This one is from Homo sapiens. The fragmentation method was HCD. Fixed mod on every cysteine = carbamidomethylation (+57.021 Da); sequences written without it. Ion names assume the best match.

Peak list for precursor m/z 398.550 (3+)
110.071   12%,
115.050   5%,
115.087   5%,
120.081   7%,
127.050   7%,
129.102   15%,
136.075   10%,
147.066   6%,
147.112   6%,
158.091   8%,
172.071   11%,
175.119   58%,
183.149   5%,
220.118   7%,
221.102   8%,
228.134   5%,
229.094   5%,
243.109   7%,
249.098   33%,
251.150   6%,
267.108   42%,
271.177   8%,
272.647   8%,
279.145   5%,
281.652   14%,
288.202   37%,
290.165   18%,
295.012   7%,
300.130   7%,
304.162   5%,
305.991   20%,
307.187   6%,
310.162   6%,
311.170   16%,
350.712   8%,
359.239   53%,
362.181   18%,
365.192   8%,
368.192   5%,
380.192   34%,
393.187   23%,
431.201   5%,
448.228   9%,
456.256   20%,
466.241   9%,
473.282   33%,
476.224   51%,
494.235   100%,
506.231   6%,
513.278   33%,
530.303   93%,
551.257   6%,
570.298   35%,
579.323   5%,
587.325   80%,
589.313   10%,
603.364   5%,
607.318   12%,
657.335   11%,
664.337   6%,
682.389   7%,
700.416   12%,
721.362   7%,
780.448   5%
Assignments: 110.07 immonium H | 115.05 int. GG | 158.09 y1-NH3 | 172.07 int. GN | 175.12 y1 | 228.13 int. LN | 229.09 int. GGN | 243.11 int. GNA | 249.10 b2-H2O | 251.15 int. HL | 267.11 b2 | 271.18 y2-NH3 | 288.20 y2 | 300.13 int. GGNA | 304.16 b5^2+ | 350.71 y7^2+ | 359.24 y3 | 362.18 b3-H2O | 365.19 int. HLN | 380.19 b3 | 456.26 y4-NH3 | 466.24 a4 | 473.28 y4 | 476.22 b4-H2O | 494.24 b4 | 513.28 y5-NH3 | 530.30 y5 | 570.30 y6-NH3 | 579.32 a5 | 587.33 y6 | 589.31 b5-H2O | 607.32 b5 | 664.34 b6 | 721.36 b7
Peptide call: EHLNLGGNAIR (99%)
PTMs: none
Chemical formula: C50H84N18O16
Source protein: Leucine-rich repeats and immunoglobulin-like domains protein 1 (LRIG1, Q96JA1)
Organism: Homo sapiens
Measured neutral mass: 1192.628 Da
Order taken from the database: E1-H2